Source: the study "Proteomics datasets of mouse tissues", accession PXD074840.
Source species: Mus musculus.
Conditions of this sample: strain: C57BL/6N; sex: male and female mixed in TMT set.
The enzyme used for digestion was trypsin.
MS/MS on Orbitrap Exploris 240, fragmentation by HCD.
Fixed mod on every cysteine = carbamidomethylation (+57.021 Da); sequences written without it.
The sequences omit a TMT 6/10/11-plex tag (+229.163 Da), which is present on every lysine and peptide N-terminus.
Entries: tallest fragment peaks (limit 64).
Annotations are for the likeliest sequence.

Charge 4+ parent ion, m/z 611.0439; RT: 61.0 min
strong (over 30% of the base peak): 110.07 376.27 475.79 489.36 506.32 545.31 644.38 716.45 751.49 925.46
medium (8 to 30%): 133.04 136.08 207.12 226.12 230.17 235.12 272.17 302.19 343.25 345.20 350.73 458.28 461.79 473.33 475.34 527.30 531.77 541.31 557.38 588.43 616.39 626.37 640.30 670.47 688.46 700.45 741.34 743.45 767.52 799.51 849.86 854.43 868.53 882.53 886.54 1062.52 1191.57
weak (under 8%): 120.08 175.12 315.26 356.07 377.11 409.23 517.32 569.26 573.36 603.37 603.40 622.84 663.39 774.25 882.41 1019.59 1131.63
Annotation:
y1 175.12
y2 272.17
y3 409.23
y4 569.26
y5 640.30
y6 741.34
y7 854.43
y8 925.46
y9 1062.52
y9(2+) 531.77
y10 1191.57
y14(2+) 849.86
b1 345.20
b2 458.28
b3 545.31
b4 644.38
b5 743.45
b3-18 527.30
b4-18 626.37
a3 517.32
a4 616.39
internal-TDC 377.11
imm. H 110.07
imm. C(cam) 133.04
tag ion 230.17
Peptide: DLSVVTDCMEHALTACHPR
Conf.: 99%
Chemical formula: C98[13C]4H166N29[15N]O33S3; Theoretical neutral mass: 2440.1500 Da; Mass error: -1.4 ppm; Explained intensity: 40%; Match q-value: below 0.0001; Measured neutral mass: 2440.146 Da; Order not shown by the fragments: T6-M9
Apparently also in the isolation window: IYPLPHMYVIK, 3+, precursor 611.37. Ions: y1 376.27, y2 489.36, b2 506.32, y3 588.43, b3 603.37, b4 716.45, y4 751.49, y5 882.53, y6 1019.59